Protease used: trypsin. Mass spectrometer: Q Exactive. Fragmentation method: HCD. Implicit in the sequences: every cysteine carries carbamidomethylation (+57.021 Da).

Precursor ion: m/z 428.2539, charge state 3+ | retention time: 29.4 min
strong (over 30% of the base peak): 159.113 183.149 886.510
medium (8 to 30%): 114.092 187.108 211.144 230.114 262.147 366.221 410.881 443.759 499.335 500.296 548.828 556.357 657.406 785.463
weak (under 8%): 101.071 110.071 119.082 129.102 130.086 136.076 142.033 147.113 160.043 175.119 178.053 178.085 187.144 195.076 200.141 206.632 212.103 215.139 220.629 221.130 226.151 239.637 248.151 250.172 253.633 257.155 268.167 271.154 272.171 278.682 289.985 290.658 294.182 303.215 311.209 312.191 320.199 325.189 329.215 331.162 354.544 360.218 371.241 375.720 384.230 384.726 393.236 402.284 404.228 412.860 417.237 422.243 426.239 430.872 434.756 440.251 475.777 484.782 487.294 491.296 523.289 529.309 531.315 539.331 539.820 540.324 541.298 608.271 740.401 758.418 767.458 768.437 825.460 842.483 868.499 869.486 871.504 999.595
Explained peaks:
- y1, 147.11
- y2, 303.22
- y3, 402.28
- y4, 499.34
- y4++, 250.17
- y5, 556.36
- y5++, 278.68
- y6, 657.41
- y7, 785.46
- y7++, 393.24
- y8, 886.51
- y8++, 443.76
- y9, 999.60
- y9++, 500.30
- y10++, 548.83
- y10+++, 366.22
- b2, 187.11
- y1-H2O, 129.10
- y1-NH3, 130.09
- y5-NH3, 539.33
- y6-H2O++, 320.20
- y7-H2O, 767.46
- y7-NH3, 768.44
- y7-H2O++, 384.23
- y7-NH3++, 384.73
- y8-H2O, 868.50
- y8-NH3, 869.49
- y8-H2O++, 434.76
- y9-H2O++, 491.30
- y10-H2O++, 539.82
- a2, 159.11
- internal-PI-CO, 183.15
- internal-IT-CO, 187.14
- internal-PI, 211.14
- internal-TQ-H2O, 212.10
- internal-IT, 215.14
- internal-TQ, 230.11
- internal-PIT-H2O, 294.18
- internal-PIT, 312.19
- internal-TQT, 331.16
- internal-PITQ, 440.25
- internal-PITQT, 541.30
- immonium Q, 101.07
- y10-H2O++ 13C, 540.32
Best hit: SVPITQTGPVRK
Confidence: secure, 99%
Not ruled out: none
Modifications: none; Molecular formula: C56H99N17O17; Intensity explained: 77%; Bond coverage: 10 of 11; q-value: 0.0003; Measured neutral mass: 1281.740 Da; Order not fixed by the main ion series: S1-V2